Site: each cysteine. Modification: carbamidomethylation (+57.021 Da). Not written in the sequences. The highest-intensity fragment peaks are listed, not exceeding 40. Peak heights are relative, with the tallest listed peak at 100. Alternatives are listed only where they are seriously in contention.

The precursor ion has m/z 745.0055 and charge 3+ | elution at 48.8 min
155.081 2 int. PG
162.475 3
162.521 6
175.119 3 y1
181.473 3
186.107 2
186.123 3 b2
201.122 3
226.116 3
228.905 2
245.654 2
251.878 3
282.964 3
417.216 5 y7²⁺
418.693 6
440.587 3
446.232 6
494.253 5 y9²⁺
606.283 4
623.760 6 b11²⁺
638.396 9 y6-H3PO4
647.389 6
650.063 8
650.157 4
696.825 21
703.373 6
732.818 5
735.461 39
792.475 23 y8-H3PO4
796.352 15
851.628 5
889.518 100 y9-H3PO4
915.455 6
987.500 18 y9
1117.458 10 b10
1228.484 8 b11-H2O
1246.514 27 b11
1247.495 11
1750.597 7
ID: GKEKDDDEEAEPGPPLLAS(ph)R (prob. 0.90)
Chemical formula: C90H146N25O39P
Monoisotopic mass: 2231.9947 Da
Mass error: -0.0 ppm
Matched intensity: 55%
Cleavages seen: 5 of 19
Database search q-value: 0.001
Observed mass: 2231.995 Da

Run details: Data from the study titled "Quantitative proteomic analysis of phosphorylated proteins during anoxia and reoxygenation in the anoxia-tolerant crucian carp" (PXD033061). Biological source: Carassius carassius. Peptides were generated by digestion with trypsin. Mass spectrometer used: Q Exactive.